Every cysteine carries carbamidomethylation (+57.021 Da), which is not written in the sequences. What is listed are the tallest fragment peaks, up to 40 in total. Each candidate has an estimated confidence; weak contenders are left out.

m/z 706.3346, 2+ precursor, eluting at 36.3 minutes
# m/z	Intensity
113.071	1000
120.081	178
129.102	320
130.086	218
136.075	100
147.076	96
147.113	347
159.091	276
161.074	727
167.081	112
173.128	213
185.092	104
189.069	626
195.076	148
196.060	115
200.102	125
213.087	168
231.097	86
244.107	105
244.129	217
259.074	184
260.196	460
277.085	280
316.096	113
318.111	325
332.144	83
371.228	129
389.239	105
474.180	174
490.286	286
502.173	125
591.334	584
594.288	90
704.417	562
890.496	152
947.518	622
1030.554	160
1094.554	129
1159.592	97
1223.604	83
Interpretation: GMEM(+15.99)GWLTTELK
Estimated confidence: very high
Modifications: oxidation on M4 | Chemical formula: C61H98N14O20S2 | Calculated monoisotopic mass: 1410.6523 Da | Explained intensity: 71% | Protein's organism: Homo sapiens | Measured neutral mass: 1410.655 Da
Identified fragments: 129.102 -> y1-H2O, 130.086 -> y1-NH3, 147.113 -> y1, 159.091 -> imm(W), 161.074 -> a2, 189.069 -> b2, 213.087 -> internal TE-H2O, 231.097 -> internal TE, 244.107 -> internal GW, 259.074 -> internal EM(+15.99)-H2O, 260.196 -> y2, 277.085 -> internal EM(+15.99), 318.111 -> b3, 332.144 -> internal TTE, 371.228 -> y3-H2O, 389.239 -> y3, 490.286 -> y4, 591.334 -> y5, 704.417 -> y6, 890.496 -> y7, 947.518 -> y8, 1030.554 -> y9-CH4SO, 1094.554 -> y9, 1159.592 -> y10-CH4SO, 1223.604 -> y10

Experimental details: Source organism: Homo sapiens. Sample conditions: material: urine; clinical group: healthy; extract: protein fraction (ultrafiltration retentate, digested); fraction: fraction 3-5; method: LC-MS/MS, Q Exactive. The fragmentation method was HCD.